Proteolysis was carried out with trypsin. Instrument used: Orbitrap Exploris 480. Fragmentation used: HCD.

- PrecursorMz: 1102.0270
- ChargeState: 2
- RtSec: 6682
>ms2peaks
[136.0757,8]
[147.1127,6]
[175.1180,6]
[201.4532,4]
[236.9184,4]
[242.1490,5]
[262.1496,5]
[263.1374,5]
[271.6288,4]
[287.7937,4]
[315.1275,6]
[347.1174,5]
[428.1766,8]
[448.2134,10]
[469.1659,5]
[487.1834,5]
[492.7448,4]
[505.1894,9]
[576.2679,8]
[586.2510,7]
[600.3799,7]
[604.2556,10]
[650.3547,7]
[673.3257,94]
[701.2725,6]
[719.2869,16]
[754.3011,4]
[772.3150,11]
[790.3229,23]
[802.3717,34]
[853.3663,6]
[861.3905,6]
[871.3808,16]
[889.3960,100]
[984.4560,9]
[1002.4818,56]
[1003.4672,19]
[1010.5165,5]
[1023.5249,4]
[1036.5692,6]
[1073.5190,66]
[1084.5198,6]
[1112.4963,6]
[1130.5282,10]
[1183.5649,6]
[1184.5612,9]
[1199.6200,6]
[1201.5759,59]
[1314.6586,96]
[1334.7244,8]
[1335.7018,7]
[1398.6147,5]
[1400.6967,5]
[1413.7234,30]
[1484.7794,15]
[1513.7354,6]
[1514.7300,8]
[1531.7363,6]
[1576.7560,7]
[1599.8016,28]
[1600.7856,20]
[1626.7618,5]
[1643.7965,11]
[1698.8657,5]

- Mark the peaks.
  - 175.1180: y1
- 242.1490: int LQ
- 262.1496: y2
- 315.1275: b4-H2O
- 347.1174: int SSGD
- 448.2134: y4
- 487.1834: b6-H2O
- 505.1894: b6
- 576.2679: y5
- 586.2510: b7-H2O
- 604.2556: b7
- 673.3257: y6
- 701.2725: b8-H2O
- 719.2869: b8
- 772.3150: b9-H2O
- 790.3229: b9
- 802.3717: y7
- 861.3905: a10
- 871.3808: b10-H2O
- 889.3960: b10
- 984.4560: b11-H2O
- 1002.4818: b11
- 1073.5190: y10
- 1130.5282: b12
- 1183.5649: b13-H2O
- 1184.5612: b13-NH3
- 1201.5759: b13
- 1314.6586: b14
- 1413.7234: y13
- 1484.7794: y14
- 1599.8016: y15
- 1698.8657: y16

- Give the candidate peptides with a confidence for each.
  1. ASSSGDVDAVLQALSEPQGESR (99%)